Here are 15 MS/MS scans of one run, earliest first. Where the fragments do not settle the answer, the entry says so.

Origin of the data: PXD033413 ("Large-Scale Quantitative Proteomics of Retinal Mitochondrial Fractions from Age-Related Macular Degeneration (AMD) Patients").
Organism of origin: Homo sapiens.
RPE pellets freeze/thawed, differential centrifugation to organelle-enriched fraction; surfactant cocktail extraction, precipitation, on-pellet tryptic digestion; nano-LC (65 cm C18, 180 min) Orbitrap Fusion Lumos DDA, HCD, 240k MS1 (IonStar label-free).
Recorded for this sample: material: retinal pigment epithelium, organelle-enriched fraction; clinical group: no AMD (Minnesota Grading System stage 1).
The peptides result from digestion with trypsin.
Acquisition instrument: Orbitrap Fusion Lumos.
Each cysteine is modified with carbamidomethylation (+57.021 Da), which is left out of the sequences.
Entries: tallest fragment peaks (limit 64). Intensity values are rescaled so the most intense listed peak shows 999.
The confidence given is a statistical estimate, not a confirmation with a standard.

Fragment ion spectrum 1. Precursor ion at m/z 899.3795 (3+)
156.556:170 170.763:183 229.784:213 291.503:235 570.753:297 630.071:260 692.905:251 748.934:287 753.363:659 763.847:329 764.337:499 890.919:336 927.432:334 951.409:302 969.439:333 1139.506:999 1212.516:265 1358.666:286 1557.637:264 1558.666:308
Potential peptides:
1. EGPREEEAAGGEEESPDSSPHGEASR (uncertain)
Matched peaks: 753.363 = y7, 927.432 = y9, 951.409 = b9-H2O, 969.439 = b9, 1139.506 = y11, 1212.516 = b12, 1557.637 = b15

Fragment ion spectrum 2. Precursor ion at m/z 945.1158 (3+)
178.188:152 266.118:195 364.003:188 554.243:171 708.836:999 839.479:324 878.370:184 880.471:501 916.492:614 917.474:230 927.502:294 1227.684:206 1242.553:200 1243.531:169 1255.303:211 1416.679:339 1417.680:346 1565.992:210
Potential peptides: no reliable match

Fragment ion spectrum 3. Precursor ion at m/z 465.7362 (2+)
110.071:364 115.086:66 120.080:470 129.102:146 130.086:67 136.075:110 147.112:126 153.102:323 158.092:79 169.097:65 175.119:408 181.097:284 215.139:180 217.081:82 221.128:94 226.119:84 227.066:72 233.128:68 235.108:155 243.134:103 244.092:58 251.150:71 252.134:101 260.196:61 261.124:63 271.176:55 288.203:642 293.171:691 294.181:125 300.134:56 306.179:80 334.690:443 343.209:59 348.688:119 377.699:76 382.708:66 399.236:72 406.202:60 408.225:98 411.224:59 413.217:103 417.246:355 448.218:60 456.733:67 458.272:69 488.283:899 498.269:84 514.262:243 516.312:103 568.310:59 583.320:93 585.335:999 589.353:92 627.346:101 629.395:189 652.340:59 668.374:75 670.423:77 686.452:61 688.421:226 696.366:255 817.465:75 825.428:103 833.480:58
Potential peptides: unassigned

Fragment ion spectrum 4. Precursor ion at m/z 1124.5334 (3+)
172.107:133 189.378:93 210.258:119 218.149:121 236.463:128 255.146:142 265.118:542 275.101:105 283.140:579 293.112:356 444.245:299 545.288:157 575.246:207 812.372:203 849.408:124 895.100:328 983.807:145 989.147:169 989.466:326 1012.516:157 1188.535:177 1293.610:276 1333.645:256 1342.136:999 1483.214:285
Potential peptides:
1. EYIPGQPPLSQSSDSSPTRN(+0.98)SEPAGLETPEAK at M+1 (probable)
Matched peaks: 218.149 = y2, 265.118 = a2, 275.101 = b2-H2O, 283.140 = internal PGQ, 293.112 = b2, 444.245 = y4, 545.288 = y5, 849.408 = y16++, 1012.516 = y10, 1188.535 = y23++, 1293.610 = y25++, 1333.645 = y26-NH3++, 1342.136 = y26++, 1483.214 = y29++

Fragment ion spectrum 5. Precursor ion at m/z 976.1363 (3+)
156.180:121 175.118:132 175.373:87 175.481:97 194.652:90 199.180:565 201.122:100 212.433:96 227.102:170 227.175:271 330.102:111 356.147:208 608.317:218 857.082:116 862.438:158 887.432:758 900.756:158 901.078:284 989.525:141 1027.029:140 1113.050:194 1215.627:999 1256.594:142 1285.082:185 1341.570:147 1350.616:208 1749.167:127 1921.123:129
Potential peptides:
1. LIMGGDDGDHFTITTHPESNQGILTTR (probable)
Matched peaks: 175.118 = y1, 199.180 = a2, 227.102 = internal PE, 227.175 = b2, 608.317 = y11++, 989.525 = y9, 1027.029 = y18++, 1113.050 = y20++, 1215.627 = y11, 1256.594 = y23++, 1285.082 = y24++, 1350.616 = y25++

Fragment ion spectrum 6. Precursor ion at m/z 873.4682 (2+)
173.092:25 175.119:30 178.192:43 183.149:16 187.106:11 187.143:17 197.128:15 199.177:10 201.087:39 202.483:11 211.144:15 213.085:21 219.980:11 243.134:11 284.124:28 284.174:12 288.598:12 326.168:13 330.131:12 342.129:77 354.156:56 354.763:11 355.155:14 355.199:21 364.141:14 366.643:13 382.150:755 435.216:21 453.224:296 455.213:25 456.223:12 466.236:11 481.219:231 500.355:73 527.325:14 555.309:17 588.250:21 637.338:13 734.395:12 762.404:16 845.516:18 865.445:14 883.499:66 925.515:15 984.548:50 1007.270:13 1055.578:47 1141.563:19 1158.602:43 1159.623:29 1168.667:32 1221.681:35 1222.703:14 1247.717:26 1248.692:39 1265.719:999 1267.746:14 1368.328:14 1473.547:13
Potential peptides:
1. FD(-18.01)HVPLATPNGDVLIR (probable)
Matched peaks: 173.092 = internal AT, 175.119 = y1, 183.149 = internal PL-CO, 197.128 = internal VP, 211.144 = internal PL, 354.156 = a3, 364.141 = b3-H2O, 382.150 = b3, 453.224 = a4, 481.219 = b4, 500.355 = y4, 883.499 = y8, 984.548 = y9, 1055.578 = y10, 1168.667 = y11, 1247.717 = y12-H2O, 1248.692 = y12-NH3, 1265.719 = y12

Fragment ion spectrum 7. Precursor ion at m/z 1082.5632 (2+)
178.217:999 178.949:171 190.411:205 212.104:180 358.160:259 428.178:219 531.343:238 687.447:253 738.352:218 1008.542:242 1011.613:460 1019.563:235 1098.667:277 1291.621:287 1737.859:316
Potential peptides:
1. GIFGTGNGSTSSSPNIGVLGITK (uncertain)
Matched peaks: 531.343 = y5, 687.447 = y7, 1011.613 = y10, 1098.667 = y11

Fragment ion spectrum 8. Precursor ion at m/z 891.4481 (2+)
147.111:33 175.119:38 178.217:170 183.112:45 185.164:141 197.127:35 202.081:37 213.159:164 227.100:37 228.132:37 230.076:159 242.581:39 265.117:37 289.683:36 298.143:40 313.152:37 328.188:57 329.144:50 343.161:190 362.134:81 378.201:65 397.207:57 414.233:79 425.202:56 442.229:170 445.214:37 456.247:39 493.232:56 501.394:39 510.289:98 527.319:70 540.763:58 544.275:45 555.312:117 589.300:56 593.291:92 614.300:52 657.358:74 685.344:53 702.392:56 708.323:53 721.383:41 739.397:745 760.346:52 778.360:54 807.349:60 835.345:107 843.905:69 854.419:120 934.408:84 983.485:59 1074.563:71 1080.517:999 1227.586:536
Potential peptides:
1. LVDNIFPEDPED(-18.01)GLVK (favoured)
2. LVDNIFPEDPE(-18.01)DGLVK (outside chance)
The peaks do not settle the modification site.
Matched peaks under the best match: 147.111 = y1, 185.164 = a2, 202.081 = internal DN-CO, 213.159 = b2, 227.100 = internal PE, 228.132 = internal NI, 230.076 = internal DN, 328.188 = b3, 329.144 = internal VDN, 343.161 = internal DNI, 414.233 = a4, 425.202 = b4-NH3, 442.229 = b4, 527.319 = a5, 540.763 = y10++, 555.312 = b5, 593.291 = internal PED(-18.01)GLV, 614.300 = y11++, 721.383 = y7-H2O, 739.397 = y7, 854.419 = y8, 1080.517 = y10, 1227.586 = y11

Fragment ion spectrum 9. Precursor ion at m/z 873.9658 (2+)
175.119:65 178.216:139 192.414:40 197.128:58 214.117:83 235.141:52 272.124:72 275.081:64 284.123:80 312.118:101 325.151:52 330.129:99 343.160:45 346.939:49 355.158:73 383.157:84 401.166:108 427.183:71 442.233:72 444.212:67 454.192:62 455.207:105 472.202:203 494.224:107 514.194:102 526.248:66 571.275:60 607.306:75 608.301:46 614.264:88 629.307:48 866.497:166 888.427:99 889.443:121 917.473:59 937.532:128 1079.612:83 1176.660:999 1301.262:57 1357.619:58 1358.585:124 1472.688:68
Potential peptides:
1. EEAAAVPAAAPD(-18.01)DLALLK (outside chance)
2. EEAAAVPAAAPDD(-18.01)LALLK (outside chance)
The peaks do not settle the modification site.
Matched peaks under the best match: 197.128 = internal VP, 214.117 = internal AAA, 272.124 = internal EAA, 312.118 = b3-H2O, 330.129 = b3, 343.160 = internal EAAA, 383.157 = b4-H2O, 401.166 = b4, 454.192 = b5-H2O, 472.202 = b5, 494.224 = internal PD(-18.01)DLA, 571.275 = b6, 607.306 = internal PD(-18.01)DLAL, 866.497 = y8, 937.532 = y9, 1079.612 = y11, 1176.660 = y12

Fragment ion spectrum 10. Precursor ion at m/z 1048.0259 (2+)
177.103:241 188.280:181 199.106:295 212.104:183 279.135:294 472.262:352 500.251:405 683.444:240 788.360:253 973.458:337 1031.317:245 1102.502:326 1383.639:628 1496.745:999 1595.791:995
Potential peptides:
1. TPMGIVLD(-18.01)ALEQQEEGINR (uncertain)
Matched peaks: 199.106 = b2, 500.251 = b5, 973.458 = y8, 1102.502 = y9, 1383.639 = y12, 1496.745 = y13, 1595.791 = y14

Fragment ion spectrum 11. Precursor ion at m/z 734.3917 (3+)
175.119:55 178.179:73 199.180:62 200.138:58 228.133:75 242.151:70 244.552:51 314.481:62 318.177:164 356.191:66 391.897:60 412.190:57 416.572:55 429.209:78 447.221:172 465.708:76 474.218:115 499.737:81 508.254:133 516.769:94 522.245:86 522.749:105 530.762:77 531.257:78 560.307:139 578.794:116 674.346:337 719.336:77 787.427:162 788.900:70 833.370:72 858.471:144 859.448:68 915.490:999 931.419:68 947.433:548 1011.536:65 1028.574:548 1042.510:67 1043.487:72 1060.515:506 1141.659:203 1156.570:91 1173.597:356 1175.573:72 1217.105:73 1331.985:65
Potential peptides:
1. GHLD(-18.01)NISNNLLIGAINIENGK (favoured)
2. GHLDNIS(-18.01)NNLLIGAINIENGK (outside chance)
The peaks do not settle the modification site.
Matched peaks under the best match: 200.138 = internal NI-CO, 228.133 = internal NI, 242.151 = internal IGA, 318.177 = y3, 356.191 = internal GAIN, 429.209 = y4-H2O, 447.221 = y4, 465.708 = b9-NH3++, 474.218 = b9++, 522.245 = b10-NH3++, 522.749 = b10-NH3++ 13C, 530.762 = b10++, 560.307 = y5, 578.794 = b11-NH3++, 674.346 = y6, 787.427 = y7, 858.471 = y8, 915.490 = y9, 947.433 = b9, 1011.536 = y10-NH3, 1028.574 = y10, 1042.510 = b10-H2O, 1043.487 = b10-NH3, 1060.515 = b10, 1141.659 = y11, 1156.570 = b11-NH3, 1173.597 = b11

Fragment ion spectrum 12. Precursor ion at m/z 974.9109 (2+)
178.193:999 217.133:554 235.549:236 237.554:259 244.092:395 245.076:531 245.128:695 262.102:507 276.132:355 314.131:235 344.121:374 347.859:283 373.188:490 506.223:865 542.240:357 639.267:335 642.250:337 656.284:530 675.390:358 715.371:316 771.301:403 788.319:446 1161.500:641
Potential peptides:
1. DGGNPFAEPSELDNPFQD (uncertain)
Matched peaks: 217.133 = internal PF-CO, 244.092 = y2-H2O, 245.076 = y2-NH3, 245.128 = internal PF, 262.102 = y2, 276.132 = internal FQ, 344.121 = b4, 373.188 = internal PFQ, 506.223 = y4, 542.240 = internal PSELD, 642.250 = b7-NH3, 656.284 = internal PSELDN, 771.301 = b8-NH3, 788.319 = b8, 1161.500 = y10

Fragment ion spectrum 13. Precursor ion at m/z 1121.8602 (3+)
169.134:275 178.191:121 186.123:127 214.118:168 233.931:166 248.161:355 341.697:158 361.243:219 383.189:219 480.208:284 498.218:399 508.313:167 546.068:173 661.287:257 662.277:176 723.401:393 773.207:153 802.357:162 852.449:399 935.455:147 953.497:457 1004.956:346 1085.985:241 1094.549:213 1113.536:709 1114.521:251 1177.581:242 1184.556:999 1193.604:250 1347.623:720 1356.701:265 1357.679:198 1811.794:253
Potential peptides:
1. GVEVTD(-18.01)NALVNVYPVGEDYYACTETNFITK (outside chance)
2. GVEVT(-18.01)DNALVNVYPVGEDYYACTETNFITK (outside chance)
The peaks do not settle the modification site.
Matched peaks under the best match: 186.123 = internal VN-CO, 214.118 = internal VN, 248.161 = y2, 361.243 = y3, 498.218 = internal PVGED, 508.313 = y4, 661.287 = internal PVGEDY, 723.401 = y6, 852.449 = y7, 953.497 = y8, 1085.985 = y18++, 1094.549 = b11, 1113.536 = y9, 1184.556 = y10, 1193.604 = b12, 1347.623 = y11, 1356.701 = b13, 1811.794 = y15

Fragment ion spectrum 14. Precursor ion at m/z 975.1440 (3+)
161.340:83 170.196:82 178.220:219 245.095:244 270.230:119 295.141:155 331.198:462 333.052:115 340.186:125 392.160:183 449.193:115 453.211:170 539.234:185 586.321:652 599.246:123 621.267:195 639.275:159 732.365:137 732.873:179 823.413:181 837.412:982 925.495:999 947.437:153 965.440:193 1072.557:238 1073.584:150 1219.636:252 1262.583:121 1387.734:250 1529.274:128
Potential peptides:
1. PGYYSAPQTPLSPTPM(+15.99)FFPLEPSAPSK (probable)
Matched peaks: 245.095 = internal PM(+15.99), 295.141 = internal FF, 331.198 = y3, 340.186 = internal PLE, 539.234 = internal PM(+15.99)FF, 586.321 = y6, 621.267 = b6-H2O, 639.275 = b6, 732.365 = y13++, 732.873 = y13++ 13C, 925.495 = y9, 947.437 = b9-H2O, 965.440 = b9, 1072.557 = y10, 1219.636 = y11, 1262.583 = b12

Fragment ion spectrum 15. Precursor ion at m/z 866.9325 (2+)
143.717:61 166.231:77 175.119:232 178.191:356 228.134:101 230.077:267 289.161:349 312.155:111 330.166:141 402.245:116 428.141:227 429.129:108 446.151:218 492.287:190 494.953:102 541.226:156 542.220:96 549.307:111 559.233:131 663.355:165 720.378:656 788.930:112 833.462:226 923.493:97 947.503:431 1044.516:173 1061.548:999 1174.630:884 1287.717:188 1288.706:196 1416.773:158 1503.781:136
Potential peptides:
1. NN(+0.98)SELLNNLGNFINR (uncertain)
2. N(+0.98)NSELLNNLGNFINR (uncertain)
The peaks do not settle the modification site.
Matched peaks under the best match: 175.119 = y1, 228.134 = internal LN, 230.077 = b2, 289.161 = y2, 312.155 = internal SEL-H2O, 330.166 = internal SEL, 402.245 = y3, 428.141 = b4-H2O, 429.129 = b4-NH3, 446.151 = b4, 541.226 = b5-H2O, 549.307 = y4, 559.233 = b5, 663.355 = y5, 720.378 = y6, 833.462 = y7, 947.503 = y8, 1044.516 = y9-NH3, 1061.548 = y9, 1174.630 = y10, 1287.717 = y11, 1503.781 = y13